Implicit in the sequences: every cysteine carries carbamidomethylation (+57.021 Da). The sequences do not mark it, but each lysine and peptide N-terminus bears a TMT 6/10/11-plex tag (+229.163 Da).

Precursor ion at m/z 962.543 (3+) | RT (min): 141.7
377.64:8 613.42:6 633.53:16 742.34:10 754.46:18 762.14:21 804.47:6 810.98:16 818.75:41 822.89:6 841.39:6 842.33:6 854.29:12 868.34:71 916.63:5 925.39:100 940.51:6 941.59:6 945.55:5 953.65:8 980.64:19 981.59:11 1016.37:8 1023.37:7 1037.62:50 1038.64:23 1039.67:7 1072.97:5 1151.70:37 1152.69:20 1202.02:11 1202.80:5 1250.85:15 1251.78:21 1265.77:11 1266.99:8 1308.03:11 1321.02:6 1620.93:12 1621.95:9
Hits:
* RPVGDLLPTSPCLVNPVVEEVLPR (confident, 99%)
Modified residues: only the fixed ones
Chemical formula: C126[13C]4H218N33[15N]O37S
Cleavages seen: 13 of 23
Protein's organism: Paratrimastix pyriformis
Measured neutral mass: 2884.607 Da
Order taken from the database: R1-D5, P8-T9, P11-C12, E20-L22, P23-R24
Fragment ions: [(613.42, "y5"), (742.34, "y6 +E"), (841.39, "y7 +V"), (940.51, "y8 +V"), (1037.62, "y9 +P"), (1151.70, "y10 +N"), (1620.93, "y14"), (810.98, "y14 2+"), (854.29, "y15 2+ +S"), (953.65, "y17 2+ +PT"), (754.46, "b5"), (377.64, "b5 2+"), (980.64, "b7 +LL"), (1265.77, "b10 +PTS"), (633.53, "b10 2+"), (762.14, "b12 2+ +PC"), (818.75, "b13 2+ +L"), (868.34, "b14 2+ +V"), (925.39, "b15 2+ +N"), (1023.37, "b17 2+ +PV"), (1072.97, "b18 2+ +V"), (1308.03, "b22 2+"), (1202.02, "b20 2+ or y22 2+"), (1250.85, "y23 2+ or y11"), (981.59, "b7 M+1"), (1038.64, "y9 M+1"), (1621.95, "y14 M+1")]

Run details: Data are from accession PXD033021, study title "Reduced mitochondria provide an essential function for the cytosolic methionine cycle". The sample was obtained from Paratrimastix pyriformis. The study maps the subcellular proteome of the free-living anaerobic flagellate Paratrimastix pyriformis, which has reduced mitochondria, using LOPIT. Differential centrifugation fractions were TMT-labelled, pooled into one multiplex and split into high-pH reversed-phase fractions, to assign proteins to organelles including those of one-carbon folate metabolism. Experimental condition: material: cells; tmt channels: differential centrifugation subcellular fractions (LOPIT). Proteolytic enzyme: trypsin. Acquisition details: instrument Orbitrap Fusion, fragmentation CID. MS2 resolution: low (0.5 m/z tolerance).